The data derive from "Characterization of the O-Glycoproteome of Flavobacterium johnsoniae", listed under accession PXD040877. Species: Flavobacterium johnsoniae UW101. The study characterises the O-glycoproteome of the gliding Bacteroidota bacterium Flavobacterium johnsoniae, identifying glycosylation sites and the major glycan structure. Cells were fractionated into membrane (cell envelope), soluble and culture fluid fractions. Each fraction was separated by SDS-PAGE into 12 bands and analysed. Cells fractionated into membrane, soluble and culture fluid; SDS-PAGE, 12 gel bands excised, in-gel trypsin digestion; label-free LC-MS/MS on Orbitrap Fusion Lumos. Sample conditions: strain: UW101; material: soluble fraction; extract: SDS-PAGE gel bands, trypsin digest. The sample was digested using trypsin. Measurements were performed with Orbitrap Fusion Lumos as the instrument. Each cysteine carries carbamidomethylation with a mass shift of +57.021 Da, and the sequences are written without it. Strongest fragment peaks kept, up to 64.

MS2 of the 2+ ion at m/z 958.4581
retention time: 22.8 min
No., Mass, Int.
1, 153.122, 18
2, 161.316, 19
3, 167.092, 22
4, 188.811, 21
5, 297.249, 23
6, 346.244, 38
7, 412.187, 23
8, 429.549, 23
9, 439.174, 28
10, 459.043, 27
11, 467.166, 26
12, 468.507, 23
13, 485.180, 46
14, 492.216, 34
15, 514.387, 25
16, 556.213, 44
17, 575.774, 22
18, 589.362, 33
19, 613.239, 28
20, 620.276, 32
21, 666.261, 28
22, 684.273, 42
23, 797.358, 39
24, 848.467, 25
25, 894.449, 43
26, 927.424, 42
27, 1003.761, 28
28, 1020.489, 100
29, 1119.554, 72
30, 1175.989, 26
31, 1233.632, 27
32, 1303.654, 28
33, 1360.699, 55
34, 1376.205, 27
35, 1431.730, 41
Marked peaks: 346.244 = y3 +AKK | 589.362 = y6 +TAA | 1020.489 = y11 | 1119.554 = y12 +V | 1360.699 = y15 +GAI | 1431.730 = y16 +A | 485.180 = b4 | 556.213 = b5 +A | 613.239 = b6 +G | 684.273 = b7 +A | 797.358 = b8 +I | 467.166 = b4-H2O | 492.216 = b5-CH4SO | 620.276 = b7-CH4SO | 666.261 = b7-H2O
Match: [+42.0106]-TM[+15.9949]GHAGAIVGGSDDTAAAKK - 0.35